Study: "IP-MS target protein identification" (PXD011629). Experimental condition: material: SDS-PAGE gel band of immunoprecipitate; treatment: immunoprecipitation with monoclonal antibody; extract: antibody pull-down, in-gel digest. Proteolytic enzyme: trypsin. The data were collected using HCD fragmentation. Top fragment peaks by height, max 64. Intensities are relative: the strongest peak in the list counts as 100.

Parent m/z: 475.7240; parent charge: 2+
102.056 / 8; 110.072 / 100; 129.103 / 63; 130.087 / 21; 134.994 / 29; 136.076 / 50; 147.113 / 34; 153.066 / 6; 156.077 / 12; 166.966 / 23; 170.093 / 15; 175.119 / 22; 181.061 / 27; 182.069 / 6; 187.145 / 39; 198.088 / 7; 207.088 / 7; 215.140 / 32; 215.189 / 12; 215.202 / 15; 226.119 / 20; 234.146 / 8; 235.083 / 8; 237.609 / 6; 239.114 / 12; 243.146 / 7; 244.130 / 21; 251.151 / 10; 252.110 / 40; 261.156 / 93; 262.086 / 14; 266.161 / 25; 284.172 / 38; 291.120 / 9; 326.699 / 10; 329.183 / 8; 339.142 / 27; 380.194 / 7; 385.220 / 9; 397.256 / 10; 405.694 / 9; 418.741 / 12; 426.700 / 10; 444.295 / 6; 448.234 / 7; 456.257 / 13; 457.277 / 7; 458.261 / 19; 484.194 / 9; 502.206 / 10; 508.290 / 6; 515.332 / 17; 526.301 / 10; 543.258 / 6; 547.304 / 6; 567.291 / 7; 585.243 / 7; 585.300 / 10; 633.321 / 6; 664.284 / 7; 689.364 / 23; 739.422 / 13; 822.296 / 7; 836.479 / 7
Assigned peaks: immonium H (110.072), y1-H2O (129.103), immonium Y (136.076), y2 (284.172), y1 (147.113), y2-H2O (266.161), y5 (689.364), y1-NH3 (130.087), b2 (262.086), y3 (397.256), y4 (526.301), immonium E (102.056), b2-CH4SO (198.088), internal-ELH (380.194), internal-YELH (543.258), y4-H2O (508.290)
Interpretation: NM[Oxidation]YELHK
Certainty: 99%
Error: +0.7 ppm; Cleavages seen: 5 of 6; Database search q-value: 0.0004; Precursor neutral mass: 949.433 Da